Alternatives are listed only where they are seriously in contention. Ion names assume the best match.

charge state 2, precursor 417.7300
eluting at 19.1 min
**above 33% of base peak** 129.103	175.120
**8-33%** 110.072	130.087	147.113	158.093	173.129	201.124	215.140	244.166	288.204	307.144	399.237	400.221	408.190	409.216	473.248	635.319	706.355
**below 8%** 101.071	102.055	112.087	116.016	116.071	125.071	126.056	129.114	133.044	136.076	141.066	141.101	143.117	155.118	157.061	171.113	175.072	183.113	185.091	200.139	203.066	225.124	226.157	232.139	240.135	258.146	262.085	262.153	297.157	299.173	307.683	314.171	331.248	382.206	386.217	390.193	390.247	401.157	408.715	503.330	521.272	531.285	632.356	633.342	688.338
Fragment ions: {"147.113": "y1 +K", "307.144": "y2 +C[Carbamidomethyl]", "408.190": "y3 +T", "521.272": "y4 +L", "635.319": "y5 +N", "706.355": "y6 +A", "200.139": "b2 +KA", "688.338": "b6", "129.103": "y1-18", "130.087": "y1-17", "183.113": "b2-17", "297.157": "b3-17", "409.216": "precursor-17(2+)", "299.173": "int(ANL)", "400.221": "int(ANLT)", "133.044": "imm C(cam)"}
Proposed sequence: KANLTC[Carbamidomethyl]K
Estimated confidence: 99%
Calculated monoisotopic mass: 833.4429 Da | Error: +3.0 ppm | Share of listed intensity explained: 47% | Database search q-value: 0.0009 | Observed mass: 833.445 Da | Residues the ladder does not order: none

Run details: Organism(s): Homo sapiens. Sample conditions: run type: fraction series; material: kidney cortex biopsy, pooled; fraction: gel slice 19. Enzymatic digestion was performed using trypsin. The measurements were made on Q Exactive HF.